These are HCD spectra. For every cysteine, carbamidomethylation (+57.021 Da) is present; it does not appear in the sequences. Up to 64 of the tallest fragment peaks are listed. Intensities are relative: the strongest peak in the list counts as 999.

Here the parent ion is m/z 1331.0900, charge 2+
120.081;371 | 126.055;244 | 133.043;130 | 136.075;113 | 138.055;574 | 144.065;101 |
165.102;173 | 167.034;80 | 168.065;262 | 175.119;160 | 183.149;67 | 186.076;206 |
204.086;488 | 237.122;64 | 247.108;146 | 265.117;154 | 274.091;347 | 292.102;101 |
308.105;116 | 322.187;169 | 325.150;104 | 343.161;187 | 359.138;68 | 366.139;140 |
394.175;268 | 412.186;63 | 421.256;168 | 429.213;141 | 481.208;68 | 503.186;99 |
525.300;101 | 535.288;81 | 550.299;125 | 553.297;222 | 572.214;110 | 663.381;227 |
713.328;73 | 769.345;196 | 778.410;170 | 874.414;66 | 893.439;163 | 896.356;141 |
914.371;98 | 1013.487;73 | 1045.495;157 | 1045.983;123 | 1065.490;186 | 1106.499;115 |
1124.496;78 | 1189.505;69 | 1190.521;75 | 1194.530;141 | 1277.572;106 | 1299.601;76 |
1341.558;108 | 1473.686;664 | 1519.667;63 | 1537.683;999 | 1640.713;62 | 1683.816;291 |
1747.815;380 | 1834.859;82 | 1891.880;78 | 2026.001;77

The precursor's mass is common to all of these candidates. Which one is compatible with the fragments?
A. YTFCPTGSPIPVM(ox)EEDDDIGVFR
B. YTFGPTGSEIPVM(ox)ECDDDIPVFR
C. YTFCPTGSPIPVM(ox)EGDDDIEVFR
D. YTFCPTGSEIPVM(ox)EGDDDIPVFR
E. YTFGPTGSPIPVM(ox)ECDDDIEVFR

C, which is YTFCPTGSPIPVM(ox)EGDDDIEVFR. Count the b and y ions that match: 18 for A, 5 for B, 22 for C, 12 for D and 10 for E.

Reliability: 0.90
Labelled peaks:
mz,ion
120.08,imm. F
133.04,imm. C(cam)
136.08,imm. Y
175.12,y1
237.12,a2
247.11,b2-H2O
265.12,b2
308.11,int FC
322.19,y2
343.16,int PTGS
359.14,int CPT
394.18,b3-H2O
412.19,b3
421.26,y3
550.30,y4
553.30,int PTGSPI
572.21,b4
663.38,y5
769.35,y13++
778.41,y6
874.41,y15++
893.44,y7
896.36,b8-H2O
914.37,b8
1013.49,y19-CH4SO++
1045.50,y19++
1065.49,y9
1106.50,b10-H2O
1124.50,b10
1190.52,y21-NH3++
1194.53,y10
1277.57,y11-CH4SO
1341.56,y11
1473.69,y13-CH4SO
1519.67,y13-H2O
1537.68,y13
1683.82,y15-CH4SO
1747.82,y15
1834.86,y16
1891.88,y17